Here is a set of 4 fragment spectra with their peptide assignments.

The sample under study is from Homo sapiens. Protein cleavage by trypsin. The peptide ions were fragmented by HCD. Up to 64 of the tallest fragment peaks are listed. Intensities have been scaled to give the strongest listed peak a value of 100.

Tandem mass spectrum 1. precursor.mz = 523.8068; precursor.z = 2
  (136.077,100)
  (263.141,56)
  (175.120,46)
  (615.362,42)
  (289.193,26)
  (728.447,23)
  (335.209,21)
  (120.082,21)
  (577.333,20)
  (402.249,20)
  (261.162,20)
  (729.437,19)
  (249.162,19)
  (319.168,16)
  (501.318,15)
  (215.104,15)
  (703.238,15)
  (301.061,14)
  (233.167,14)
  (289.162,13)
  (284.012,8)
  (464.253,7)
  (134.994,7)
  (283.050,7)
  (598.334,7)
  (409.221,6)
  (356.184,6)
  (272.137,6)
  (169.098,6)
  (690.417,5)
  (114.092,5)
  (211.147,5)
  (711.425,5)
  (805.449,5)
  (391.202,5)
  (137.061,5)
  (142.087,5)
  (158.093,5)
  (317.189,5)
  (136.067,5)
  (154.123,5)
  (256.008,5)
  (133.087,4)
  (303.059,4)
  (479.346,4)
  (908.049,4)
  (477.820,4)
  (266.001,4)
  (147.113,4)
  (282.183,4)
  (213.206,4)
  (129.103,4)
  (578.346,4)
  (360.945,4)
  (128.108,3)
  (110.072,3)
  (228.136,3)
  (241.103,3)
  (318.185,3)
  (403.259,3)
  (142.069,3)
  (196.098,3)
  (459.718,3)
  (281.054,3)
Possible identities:
1. (+42.01)-LYLNVLNR, probability 0.99
What each peak is: 128.108 a1, 136.077 imm(Y), 158.093 y1-NH3, 175.120 y1, 228.136 int(LN), 272.137 y2-NH3, 289.162 y2, 319.168 b2, 391.202 int(YLN), 402.249 y3, 501.318 y4, 598.334 y5-NH3, 615.362 y5, 711.425 y6-NH3, 728.447 y6

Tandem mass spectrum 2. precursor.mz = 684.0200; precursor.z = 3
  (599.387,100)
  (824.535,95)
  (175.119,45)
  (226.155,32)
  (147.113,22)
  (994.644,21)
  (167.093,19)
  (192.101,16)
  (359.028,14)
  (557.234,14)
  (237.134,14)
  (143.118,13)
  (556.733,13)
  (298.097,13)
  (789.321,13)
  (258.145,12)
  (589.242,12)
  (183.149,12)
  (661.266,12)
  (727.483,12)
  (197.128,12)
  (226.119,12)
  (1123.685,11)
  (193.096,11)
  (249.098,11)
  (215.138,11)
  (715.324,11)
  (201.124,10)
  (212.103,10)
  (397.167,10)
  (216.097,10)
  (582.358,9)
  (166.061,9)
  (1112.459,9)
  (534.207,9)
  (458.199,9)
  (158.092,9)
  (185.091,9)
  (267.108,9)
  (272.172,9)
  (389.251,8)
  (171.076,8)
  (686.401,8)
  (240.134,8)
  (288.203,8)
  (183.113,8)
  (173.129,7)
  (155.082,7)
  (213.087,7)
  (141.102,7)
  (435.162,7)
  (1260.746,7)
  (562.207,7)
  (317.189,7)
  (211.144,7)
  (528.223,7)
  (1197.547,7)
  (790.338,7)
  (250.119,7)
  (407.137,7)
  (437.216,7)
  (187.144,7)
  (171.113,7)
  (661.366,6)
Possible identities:
1. YTC(+57.02)HVQHEGLPKPLTLR isolated at M+1, probability 0.90
What each peak is: 143.118 int(GL-CO), 158.092 y1-NH3, 171.113 int(GL), 175.119 y1, 183.149 int(LP-CO), 187.144 int(LT-CO), 197.128 int(LT-H2O), 211.144 int(LP), 215.138 int(LT), 226.155 int(PK), 237.134 int(HV), 249.098 int(HE-H2O), 267.108 int(HE), 288.203 y2, 298.097 int(C(+57.02)H), 389.251 y3, 397.167 int(C(+57.02)HV), 407.137 b3-H2O, 437.216 int(HEGL), 528.223 b8++, 556.733 b9++, 557.234 b9++ 13C, 562.207 b4, 582.358 y5-NH3, 599.387 y5, 727.483 y6, 824.535 y7, 994.644 y9, 1112.459 b9, 1123.685 y10, 1260.746 y11

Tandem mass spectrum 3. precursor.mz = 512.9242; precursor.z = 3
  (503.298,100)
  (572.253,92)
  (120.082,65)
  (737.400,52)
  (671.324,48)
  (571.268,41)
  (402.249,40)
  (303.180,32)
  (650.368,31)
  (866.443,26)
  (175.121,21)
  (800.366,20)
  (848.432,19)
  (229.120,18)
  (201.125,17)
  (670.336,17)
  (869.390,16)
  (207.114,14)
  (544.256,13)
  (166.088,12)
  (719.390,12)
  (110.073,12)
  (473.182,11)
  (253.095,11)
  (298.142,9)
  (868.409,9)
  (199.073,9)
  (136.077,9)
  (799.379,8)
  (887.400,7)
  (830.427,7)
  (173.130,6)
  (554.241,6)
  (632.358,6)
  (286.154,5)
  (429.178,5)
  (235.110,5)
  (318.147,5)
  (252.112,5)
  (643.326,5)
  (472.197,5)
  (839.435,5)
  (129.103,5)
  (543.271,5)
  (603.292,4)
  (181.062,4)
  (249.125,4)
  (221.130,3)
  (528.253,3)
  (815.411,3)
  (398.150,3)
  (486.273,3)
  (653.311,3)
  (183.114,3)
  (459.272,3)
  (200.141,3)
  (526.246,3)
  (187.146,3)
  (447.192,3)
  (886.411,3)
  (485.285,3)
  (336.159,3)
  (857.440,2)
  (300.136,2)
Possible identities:
1. HN(+0.98)YGVVESFTVQR, probability 0.99
What each peak is: 110.073 imm(H), 120.082 imm(F), 136.077 imm(Y), 173.130 int(TV-CO), 175.121 y1, 183.114 int(TV-H2O), 201.125 int(TV), 207.114 int(SF-CO), 221.130 int(FT-CO), 229.120 int(VE), 235.110 int(SF), 249.125 int(FT), 253.095 b2, 286.154 y2-NH3, 303.180 y2, 318.147 int(SFT-H2O), 336.159 int(SFT), 398.150 b3-H2O, 402.249 y3, 473.182 b4, 485.285 y4-H2O, 486.273 y4-NH3, 503.298 y4, 544.256 a5, 554.241 b5-H2O, 572.253 b5, 632.358 y5-H2O, 643.326 a6, 650.368 y5, 653.311 b6-H2O, 671.324 b6, 719.390 y6-H2O, 737.400 y6, 800.366 b7, 848.432 y7-H2O, 866.443 y7, 869.390 b8-H2O, 887.400 b8

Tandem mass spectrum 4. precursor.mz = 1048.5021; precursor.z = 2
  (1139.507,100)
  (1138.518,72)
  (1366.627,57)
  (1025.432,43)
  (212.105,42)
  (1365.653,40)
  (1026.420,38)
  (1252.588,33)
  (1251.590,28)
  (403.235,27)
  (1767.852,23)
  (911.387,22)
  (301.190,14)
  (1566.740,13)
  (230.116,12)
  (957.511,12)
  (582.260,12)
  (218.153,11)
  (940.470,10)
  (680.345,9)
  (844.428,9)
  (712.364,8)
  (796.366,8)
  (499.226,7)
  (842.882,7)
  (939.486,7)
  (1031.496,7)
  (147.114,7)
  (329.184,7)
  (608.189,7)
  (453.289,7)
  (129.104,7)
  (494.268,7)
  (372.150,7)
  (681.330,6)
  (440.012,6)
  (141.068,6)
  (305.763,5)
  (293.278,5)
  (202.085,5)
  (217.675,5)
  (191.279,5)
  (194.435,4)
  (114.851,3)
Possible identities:
1. GTAVSNSLNILDDDYN(+0.98)GQAK, probability 0.99
What each peak is: 129.104 y1-H2O, 141.068 b2-H2O, 147.114 y1, 202.085 int(SN), 212.105 b3-H2O, 218.153 y2, 230.116 b3, 301.190 a4, 329.184 b4, 403.235 y4, 681.330 y6, 712.364 b8-H2O, 796.366 y7, 844.428 b9, 911.387 y8, 957.511 b10, 1026.420 y9, 1139.507 y10, 1252.588 y11, 1366.627 y12, 1566.740 y14